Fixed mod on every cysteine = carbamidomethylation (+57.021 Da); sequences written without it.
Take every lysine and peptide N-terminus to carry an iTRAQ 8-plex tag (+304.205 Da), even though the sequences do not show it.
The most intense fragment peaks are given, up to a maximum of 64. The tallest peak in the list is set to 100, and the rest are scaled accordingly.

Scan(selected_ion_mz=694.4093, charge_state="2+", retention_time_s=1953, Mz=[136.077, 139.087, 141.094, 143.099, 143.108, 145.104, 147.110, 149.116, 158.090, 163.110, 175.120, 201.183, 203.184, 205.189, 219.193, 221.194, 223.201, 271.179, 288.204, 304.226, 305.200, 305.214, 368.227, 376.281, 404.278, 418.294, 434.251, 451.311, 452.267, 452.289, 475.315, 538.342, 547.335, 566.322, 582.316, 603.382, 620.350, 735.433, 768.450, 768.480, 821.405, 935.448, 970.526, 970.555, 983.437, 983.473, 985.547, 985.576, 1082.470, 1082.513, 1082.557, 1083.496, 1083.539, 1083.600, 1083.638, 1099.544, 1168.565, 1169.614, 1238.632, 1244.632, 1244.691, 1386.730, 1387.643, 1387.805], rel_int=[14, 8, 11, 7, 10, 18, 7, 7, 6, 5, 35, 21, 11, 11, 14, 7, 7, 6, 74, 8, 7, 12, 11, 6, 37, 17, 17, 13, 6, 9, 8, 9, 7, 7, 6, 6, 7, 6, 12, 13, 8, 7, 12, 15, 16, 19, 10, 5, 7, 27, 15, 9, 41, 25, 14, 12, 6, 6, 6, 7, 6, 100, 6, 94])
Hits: {"ISDLGGGVPLR": 0.99}
PTMs: only the fixed ones
Elemental formula: C54[13C]7H106N17[15N]O18
Matched intensity: 20%
Bonds covered: 5 of 10
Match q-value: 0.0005
Source protein: Protein-serine/threonine kinase (PDK3, A0ABI7YB08)
Order not fixed by the main ion series: S2-D3, L4-G6, G7-P9
Matched peaks: 288.204 is y2 | 175.120 is y1 | 418.294 is b1 | 768.480 is y8 | 970.526 is y10 | 305.214 is whole tag | 368.227 is y3-17 | 620.350 is b3 | 158.090 is y1-17 | 271.179 is y5^2 | 985.576 is b8-18

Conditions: The biological material was derived from Felis catus. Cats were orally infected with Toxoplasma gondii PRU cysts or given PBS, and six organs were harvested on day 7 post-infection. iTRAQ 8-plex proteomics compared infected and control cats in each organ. Recorded for this sample: time: 7 days post-infection. The proteins were cleaved with trypsin. Data acquired on TripleTOF 5600.